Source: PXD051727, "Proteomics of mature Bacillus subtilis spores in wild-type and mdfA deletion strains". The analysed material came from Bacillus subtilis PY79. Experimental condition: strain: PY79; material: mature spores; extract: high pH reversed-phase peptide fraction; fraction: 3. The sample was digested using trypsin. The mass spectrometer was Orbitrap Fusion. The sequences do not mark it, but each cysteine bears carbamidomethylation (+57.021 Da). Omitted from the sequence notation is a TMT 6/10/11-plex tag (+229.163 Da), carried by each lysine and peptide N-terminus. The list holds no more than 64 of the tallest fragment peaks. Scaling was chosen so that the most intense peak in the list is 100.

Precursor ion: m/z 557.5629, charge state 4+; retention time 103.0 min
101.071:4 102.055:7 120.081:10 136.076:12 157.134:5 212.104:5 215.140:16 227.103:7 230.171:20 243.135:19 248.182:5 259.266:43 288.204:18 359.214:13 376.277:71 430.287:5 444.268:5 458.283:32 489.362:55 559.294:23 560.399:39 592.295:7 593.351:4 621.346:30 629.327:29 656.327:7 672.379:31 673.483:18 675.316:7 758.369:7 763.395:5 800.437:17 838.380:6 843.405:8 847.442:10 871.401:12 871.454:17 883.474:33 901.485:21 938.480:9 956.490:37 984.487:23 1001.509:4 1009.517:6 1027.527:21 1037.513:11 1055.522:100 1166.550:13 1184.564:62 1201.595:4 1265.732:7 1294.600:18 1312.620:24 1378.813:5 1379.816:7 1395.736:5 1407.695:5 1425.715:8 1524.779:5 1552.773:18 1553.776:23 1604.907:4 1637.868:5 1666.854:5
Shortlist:
1) EVYPELAEQLELAIK with an aluminium ion in place of three protons (+23.958 Da) (unlocalised) 90%
Taxon: Bacillus subtilis; Measured neutral mass: 2226.222 Da
Peaks accounted for:
y1 +K	376.277
y2 +I	489.362
y3 +A	560.399
y4 +L	673.483
b1 +E	359.214
b2 +V	458.283
b3 +Y	621.346
b5 +PE(al)	871.401
b6 +L	984.487
b7 +A	1055.522
b8 +E	1184.564
b9 +Q	1312.620
b10 +L	1425.715
b7-H2O	1037.513
b8-H2O	1166.550
b10-H2O	1407.695
a2	430.287
a3	593.351
a5	843.405
a6	956.490
a7	1027.527
int(LE-CO)	215.140
int(LE)	243.135
Imm-Q	101.071
Imm-E	102.055
Imm-Y	136.076
tag ion	230.171